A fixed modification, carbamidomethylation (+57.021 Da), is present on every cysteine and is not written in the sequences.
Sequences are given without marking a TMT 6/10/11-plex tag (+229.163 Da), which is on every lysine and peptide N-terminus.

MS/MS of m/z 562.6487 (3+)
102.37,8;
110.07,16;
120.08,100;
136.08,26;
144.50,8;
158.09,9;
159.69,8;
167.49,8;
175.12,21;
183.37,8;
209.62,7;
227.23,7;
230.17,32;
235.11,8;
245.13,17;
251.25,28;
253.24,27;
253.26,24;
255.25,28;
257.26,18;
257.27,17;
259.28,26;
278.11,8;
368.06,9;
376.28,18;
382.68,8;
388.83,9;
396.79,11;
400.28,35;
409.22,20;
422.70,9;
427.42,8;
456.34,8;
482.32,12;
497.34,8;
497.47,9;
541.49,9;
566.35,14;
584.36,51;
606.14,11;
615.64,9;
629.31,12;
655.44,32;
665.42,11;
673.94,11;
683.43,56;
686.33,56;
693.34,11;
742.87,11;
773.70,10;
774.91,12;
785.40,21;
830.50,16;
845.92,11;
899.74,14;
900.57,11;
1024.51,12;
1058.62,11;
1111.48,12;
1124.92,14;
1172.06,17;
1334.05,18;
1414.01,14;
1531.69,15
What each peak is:
* 175.12 = y1 +R
* 409.22 = y3 +FS
* 629.31 = y5 +GY
* 686.33 = y6 +G
* 785.40 = y7 +V
* 400.28 = b2 +VA
* 497.34 = b3 +P
* 584.36 = b4 +S
* 683.43 = b5 +V
* 830.50 = b6 +F
* 158.09 = y1-NH3
* 245.13 = y2-NH3
* 566.35 = b4-H2O
* 665.42 = b5-H2O
* 655.44 = a5
* 235.11 = int(FS)
* 278.11 = int(GGY)
* 120.08 = imm F
* 136.08 = imm Y
* 230.17 = whole tag
Putative peptide: VAPSVFAVGGYFSR (99%)
Chemical formula: C77[13C]4H121N18[15N]O20; Explained intensity: 49%; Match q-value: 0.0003; Source protein: NADH dehydrogenase [ubiquinone] 1 alpha subcomplex subunit 11 (MGAL_10B031310, A0A8B6EXL9); Species: Mytilus galloprovincialis; Measured neutral mass: 1684.924 Da

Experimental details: Source organism: Mytilus galloprovincialis. Sample details: material: oocytes; multiplexed conditions: seawater control, DMSO 1.5 M, ethylene glycol 1.5 M, each cryoprotectant with flash freezing or monitored slow freezing; fraction: 8. The proteins were cleaved with trypsin. The measurements were made on LTQ Orbitrap Elite.